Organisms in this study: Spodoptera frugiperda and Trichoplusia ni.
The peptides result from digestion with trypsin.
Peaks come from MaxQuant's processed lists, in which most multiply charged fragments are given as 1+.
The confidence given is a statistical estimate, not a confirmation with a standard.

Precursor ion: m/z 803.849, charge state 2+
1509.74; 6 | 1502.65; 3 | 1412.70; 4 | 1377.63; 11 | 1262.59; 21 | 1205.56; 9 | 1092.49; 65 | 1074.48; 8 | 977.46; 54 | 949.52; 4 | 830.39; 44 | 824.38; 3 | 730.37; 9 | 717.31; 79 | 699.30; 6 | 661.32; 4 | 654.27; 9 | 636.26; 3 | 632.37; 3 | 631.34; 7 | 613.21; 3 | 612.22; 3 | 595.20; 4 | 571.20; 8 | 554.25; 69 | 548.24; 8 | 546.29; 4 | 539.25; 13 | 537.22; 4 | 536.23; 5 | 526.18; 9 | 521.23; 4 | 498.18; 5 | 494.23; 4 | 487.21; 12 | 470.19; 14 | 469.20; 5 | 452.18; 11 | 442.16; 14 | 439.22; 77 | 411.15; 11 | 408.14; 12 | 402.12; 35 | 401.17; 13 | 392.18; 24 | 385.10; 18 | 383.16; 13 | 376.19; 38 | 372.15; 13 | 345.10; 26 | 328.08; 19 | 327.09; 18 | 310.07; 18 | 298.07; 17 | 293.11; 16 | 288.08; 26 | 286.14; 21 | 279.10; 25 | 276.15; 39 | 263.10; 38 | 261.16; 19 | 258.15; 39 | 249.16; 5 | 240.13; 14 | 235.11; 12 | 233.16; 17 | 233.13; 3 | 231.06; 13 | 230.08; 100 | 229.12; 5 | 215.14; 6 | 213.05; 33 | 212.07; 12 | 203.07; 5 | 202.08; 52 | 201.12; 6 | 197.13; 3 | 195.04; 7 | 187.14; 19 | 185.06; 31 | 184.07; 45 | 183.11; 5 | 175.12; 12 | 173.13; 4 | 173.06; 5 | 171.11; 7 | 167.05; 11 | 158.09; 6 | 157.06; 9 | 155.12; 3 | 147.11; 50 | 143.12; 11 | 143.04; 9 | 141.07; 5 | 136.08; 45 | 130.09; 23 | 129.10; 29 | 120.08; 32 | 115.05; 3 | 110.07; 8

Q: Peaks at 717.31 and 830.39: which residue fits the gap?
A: A gap of 113.08 fits leucine or isoleucine (L/I), residue mass 113.08.

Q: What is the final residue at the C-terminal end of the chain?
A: Lysine (K).

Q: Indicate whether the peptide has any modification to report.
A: No.

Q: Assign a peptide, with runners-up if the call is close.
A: NDDGLDFLYDYEK, near certain

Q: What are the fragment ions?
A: 147.11 [y1]; 276.15 [y2]; 439.22 [y3]; 554.25 [y4]; 717.31 [y5]; 830.39 [y6]; 977.46 [y7]; 1092.49 [y8]; 1205.56 [y9]; 1262.59 [y10]; 1377.63 [y11]; 230.08 [b2]; 345.10 [b3]; 402.12 [b4]; 129.10 [y1-H2O]; 130.09 [y1-NH3]; 258.15 [y2-H2O]; 536.23 [y4-H2O]; 537.22 [y4-NH3]; 699.30 [y5-H2O]; 1074.48 [y8-H2O]; 212.07 [b2-H2O]; 213.05 [b2-NH3]; 327.09 [b3-H2O]; 328.08 [b3-NH3]; 385.10 [b4-NH3]; 498.18 [b5-NH3]; 612.22 [b6-H2O]; 613.21 [b6-NH3]; 202.08 [a2]; 143.12 [int. GL-CO]; 171.11 [int. GL]; 173.06 [int. DG]; 201.12 [int. LD-CO]; 203.07 [int. DD-CO]; 229.12 [int. LD]; 231.06 [int. DD]; 233.16 [int. FL-CO]; 235.11 [int. DF-CO]; 261.16 [int. FL]; 263.10 [int. DF]; 279.10 [int. YD]; 286.14 [int. DGL]; 288.08 [int. DDG]; 293.11 [int. YE]; 376.19 [int. LDF]; 392.18 [int. LYD]; 401.17 [int. DDGL]; 408.14 [int. DYE]; 442.16 [int. YDY]; 539.25 [int. DFLY]; 571.20 [int. YDYE]; 120.08 [imm(F)]; 136.08 [imm(Y)]

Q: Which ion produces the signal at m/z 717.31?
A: You are looking at y5 at m/z 717.31, which corresponds to the last 5 residues (YDYEK), charge 1+.

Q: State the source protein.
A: Coiled-coil domain-containing protein 93 (LOC118272942, A0A9R0DLK2, Spodoptera frugiperda), residues 234 to 246; number of other genes with the same peptide: 1.

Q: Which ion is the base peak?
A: Ion: b2. m/z: 230.08. Corresponds to the first 2 residues (ND), charge 1+.

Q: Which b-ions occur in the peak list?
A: b2, b3 and b4.